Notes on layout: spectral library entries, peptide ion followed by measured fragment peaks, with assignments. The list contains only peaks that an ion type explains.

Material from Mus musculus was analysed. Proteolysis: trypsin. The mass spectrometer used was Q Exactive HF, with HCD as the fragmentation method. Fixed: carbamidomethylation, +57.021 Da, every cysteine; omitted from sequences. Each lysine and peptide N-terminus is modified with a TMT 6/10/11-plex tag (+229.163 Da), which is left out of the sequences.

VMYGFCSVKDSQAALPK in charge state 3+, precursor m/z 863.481
Peak: 1074.494, Intensity: 5 b7
Peak: 930.970, Intensity: 1 b12++
Peak: 827.431, Intensity: 4 b5
Peak: 680.365, Intensity: 6 b4
Peak: 657.451, Intensity: 2 y4
Peak: 623.343, Intensity: 7 b3
Peak: 595.348, Intensity: 2 a3
Peak: 586.413, Intensity: 6 y3
Peak: 473.329, Intensity: 69 y2
Peak: 460.279, Intensity: 20 b2
Peak: 432.284, Intensity: 3 a2
Peak: 376.276, Intensity: 14 y1
Peak: 329.239, Intensity: 32 b1
Peak: 301.244, Intensity: 22 a1
Peak: 230.171, Intensity: 100 cleaved tag
Peak: 216.098, Intensity: 2 SQ internal
Peak: 120.081, Intensity: 2 immonium F
Posterior probability: 99%

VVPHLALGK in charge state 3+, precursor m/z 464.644
Peak: 730.503, Intensity: 4 y5
Peak: 662.419, Intensity: 7 b4
Peak: 634.424, Intensity: 4 a4
Peak: 617.419, Intensity: 18 y4
Peak: 546.382, Intensity: 13 y3
Peak: 525.360, Intensity: 13 b3
Peak: 433.297, Intensity: 22 y2
Peak: 428.307, Intensity: 100 b2
Peak: 400.312, Intensity: 5 a2
Peak: 388.255, Intensity: 1 b5++
Peak: 376.276, Intensity: 6 y1
Peak: 331.713, Intensity: 8 b4++
Peak: 329.238, Intensity: 21 b1
Peak: 301.244, Intensity: 7 a1
Peak: 235.119, Intensity: 3 PH internal
Peak: 230.171, Intensity: 19 cleaved tag
Peak: 207.124, Intensity: 4 PH-CO internal
Peak: 185.129, Intensity: 2 LA internal
Peak: 157.134, Intensity: 3 LA-CO internal
Posterior probability: 99%

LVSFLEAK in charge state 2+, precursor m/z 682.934
Peak: 1022.608, Intensity: 7 y7
Peak: 923.543, Intensity: 11 y6
Peak: 918.550, Intensity: 11 b6
Peak: 890.555, Intensity: 2 a6
Peak: 836.507, Intensity: 3 y5
Peak: 789.509, Intensity: 8 b5
Peak: 689.439, Intensity: 12 y4
Peak: 676.423, Intensity: 13 b4
Peak: 658.412, Intensity: 2 b4-H2O
Peak: 648.429, Intensity: 11 a4
Peak: 576.356, Intensity: 16 y3
Peak: 529.354, Intensity: 14 b3
Peak: 511.344, Intensity: 3 b3-H2O
Peak: 501.359, Intensity: 2 a3
Peak: 477.234, Intensity: 2 SFLE internal
Peak: 447.313, Intensity: 24 y2
Peak: 442.323, Intensity: 22 b2
Peak: 414.328, Intensity: 6 a2
Peak: 376.275, Intensity: 17 y1
Peak: 343.254, Intensity: 44 b1
Peak: 334.177, Intensity: 2 VSF internal
Peak: 316.165, Intensity: 2 VSF-H2O internal
Peak: 315.259, Intensity: 25 a1
Peak: 235.108, Intensity: 3 SF internal
Peak: 230.170, Intensity: 100 cleaved tag
Peak: 207.113, Intensity: 2 SF-CO internal
Peak: 120.081, Intensity: 7 immonium F
Posterior probability: 99%

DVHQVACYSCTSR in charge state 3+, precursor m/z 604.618
Peak: 1103.466, Intensity: 5 y9
Peak: 1004.394, Intensity: 23 y8
Peak: 933.356, Intensity: 15 y7
Peak: 773.325, Intensity: 16 y6
Peak: 709.384, Intensity: 8 b4
Peak: 610.262, Intensity: 20 y5
Peak: 593.235, Intensity: 4 y5-NH3
Peak: 581.325, Intensity: 90 b3
Peak: 553.330, Intensity: 27 a3
Peak: 523.229, Intensity: 6 y4
Peak: 506.203, Intensity: 4 y4-NH3
Peak: 444.266, Intensity: 100 b2
Peak: 440.249, Intensity: 3 b6++
Peak: 416.271, Intensity: 36 a2
Peak: 411.133, Intensity: 7 CYS internal
Peak: 404.730, Intensity: 4 b5++
Peak: 393.123, Intensity: 7 CYS-H2O internal
Peak: 365.193, Intensity: 5 VHQ internal
Peak: 363.199, Intensity: 7 y3
Peak: 355.195, Intensity: 30 b4++
Peak: 346.172, Intensity: 4 y3-NH3
Peak: 345.197, Intensity: 84 b1
Peak: 324.102, Intensity: 5 CY internal
Peak: 296.107, Intensity: 13 CY-CO internal
Peak: 291.166, Intensity: 15 b3++
Peak: 266.125, Intensity: 4 HQ internal
Peak: 262.151, Intensity: 8 y2
Peak: 251.103, Intensity: 4 YS internal
Peak: 248.070, Intensity: 6 SC internal
Peak: 245.125, Intensity: 6 y2-NH3
Peak: 237.135, Intensity: 10 VH internal
Peak: 232.075, Intensity: 11 AC internal
Peak: 230.171, Intensity: 21 cleaved tag
Peak: 175.119, Intensity: 28 y1
Peak: 158.093, Intensity: 14 y1-NH3
Peak: 136.076, Intensity: 15 immonium Y
Peak: 133.043, Intensity: 17 immonium C(cam)
Posterior probability: 99%

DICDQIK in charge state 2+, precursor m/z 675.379
Peak: 1005.562, Intensity: 5 y6
Peak: 974.483, Intensity: 6 b6
Peak: 892.477, Intensity: 10 y5
Peak: 861.398, Intensity: 27 b5
Peak: 833.403, Intensity: 7 a5
Peak: 733.339, Intensity: 54 b4
Peak: 732.446, Intensity: 5 y4
Peak: 618.313, Intensity: 9 b3
Peak: 617.419, Intensity: 24 y3
Peak: 600.391, Intensity: 9 y3-NH3
Peak: 590.318, Intensity: 7 a3
Peak: 517.207, Intensity: 2 ICDQ internal
Peak: 489.360, Intensity: 16 y2
Peak: 458.281, Intensity: 16 b2
Peak: 430.287, Intensity: 12 a2
Peak: 404.124, Intensity: 7 CDQ internal
Peak: 376.275, Intensity: 46 y1
Peak: 345.197, Intensity: 66 b1
Peak: 276.065, Intensity: 4 CD internal
Peak: 244.093, Intensity: 2 DQ internal
Peak: 230.170, Intensity: 100 cleaved tag
Peak: 133.043, Intensity: 2 immonium C(cam)
Posterior probability: 99%

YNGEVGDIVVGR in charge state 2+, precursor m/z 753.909
Peak: 1114.584, Intensity: 10 y11
Peak: 1077.541, Intensity: 6 b8
Peak: 1000.543, Intensity: 5 y10
Peak: 964.458, Intensity: 50 b7
Peak: 814.478, Intensity: 4 y8
Peak: 792.410, Intensity: 3 b5
Peak: 715.408, Intensity: 3 y7
Peak: 693.341, Intensity: 23 b4
Peak: 665.346, Intensity: 5 a4
Peak: 543.362, Intensity: 49 y5
Peak: 507.277, Intensity: 4 b2
Peak: 430.277, Intensity: 4 y4
Peak: 393.234, Intensity: 11 b1
Peak: 365.239, Intensity: 13 a1
Peak: 331.209, Intensity: 8 y3
Peak: 328.186, Intensity: 3 DIV internal
Peak: 314.183, Intensity: 4 y3-NH3
Peak: 301.114, Intensity: 3 NGE internal
Peak: 286.140, Intensity: 3 GEV internal
Peak: 232.141, Intensity: 10 y2
Peak: 230.170, Intensity: 100 cleaved tag
Peak: 215.114, Intensity: 10 y2-NH3
Peak: 175.119, Intensity: 40 y1
Peak: 158.093, Intensity: 15 y1-NH3
Peak: 136.076, Intensity: 30 immonium Y
Posterior probability: 99%